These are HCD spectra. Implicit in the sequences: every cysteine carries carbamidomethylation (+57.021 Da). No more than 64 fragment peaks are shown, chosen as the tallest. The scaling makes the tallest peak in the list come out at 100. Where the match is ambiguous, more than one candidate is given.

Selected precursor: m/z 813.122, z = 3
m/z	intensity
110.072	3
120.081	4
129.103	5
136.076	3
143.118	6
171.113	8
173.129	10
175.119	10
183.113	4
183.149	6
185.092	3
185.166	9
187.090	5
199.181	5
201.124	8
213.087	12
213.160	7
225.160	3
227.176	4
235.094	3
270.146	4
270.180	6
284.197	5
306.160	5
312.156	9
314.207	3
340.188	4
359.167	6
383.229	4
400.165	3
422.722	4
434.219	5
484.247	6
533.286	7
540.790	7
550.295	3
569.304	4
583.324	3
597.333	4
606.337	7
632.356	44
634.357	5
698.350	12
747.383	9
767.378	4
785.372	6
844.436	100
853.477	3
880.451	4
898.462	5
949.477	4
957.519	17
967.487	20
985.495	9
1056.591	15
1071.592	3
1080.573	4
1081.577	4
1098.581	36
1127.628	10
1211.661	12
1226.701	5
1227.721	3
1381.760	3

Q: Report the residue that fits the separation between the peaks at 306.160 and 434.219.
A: Difference 128.059, in line with glutamine (Q) (residue mass 128.059).

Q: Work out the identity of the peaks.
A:
m/z 175.119: y1
m/z 306.160: y2
m/z 434.219: y3
m/z 533.286: y4
m/z 632.356: y5
m/z 747.383: y6
m/z 844.436: y7
m/z 422.722: y7++
m/z 957.519: y8
m/z 1056.591: y9
m/z 1127.628: y10
m/z 1226.701: y11
m/z 359.167: b3
m/z 569.304: b5
m/z 698.350: b6
m/z 785.372: b7
m/z 898.462: b8
m/z 985.495: b9
m/z 1098.581: b10
m/z 1211.661: b11
m/z 606.337: b11++
m/z 1381.760: b13
m/z 767.378: b7-H2O
m/z 880.451: b8-H2O
m/z 967.487: b9-H2O
m/z 484.247: b9-H2O++
m/z 1080.573: b10-H2O
m/z 540.790: b10-H2O++
m/z 597.333: b11-H2O++
m/z 143.118: int. VA-CO
m/z 171.113: int. VA
m/z 173.129: int. SL-CO
m/z 183.113: int. SL-H2O
m/z 185.092: int. PD-CO
m/z 185.166: int. IV-CO
m/z 199.181: int. LI-CO
m/z 201.124: int. SL
m/z 213.087: int. PD
m/z 213.160: int. IV
m/z 227.176: int. LI
m/z 270.180: int. VAV
m/z 284.197: int. IVA
m/z 312.156: int. PDV
m/z 314.207: int. LSL
m/z 340.188: int. PIE
m/z 1081.577: b10-H2O iso1

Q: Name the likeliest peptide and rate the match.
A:
  DSRPIESLSLIVAVIPDVVQMR | 0.99

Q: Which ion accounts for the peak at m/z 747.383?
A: Identity of m/z 747.383: y6 - the last 6 residues (DVVQMR), charge 1+.

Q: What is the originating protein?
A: F-box-like/WD repeat-containing protein TBL1Y (TBL1Y, Q9BQ87), residues 74 to 95.

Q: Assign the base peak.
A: At m/z 844.436 the ion is y7, which denotes the last 7 residues (PDVVQMR), charge 1+.

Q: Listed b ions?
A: b3, b5, b6, b7, b8, b9, b10, b11 and b13.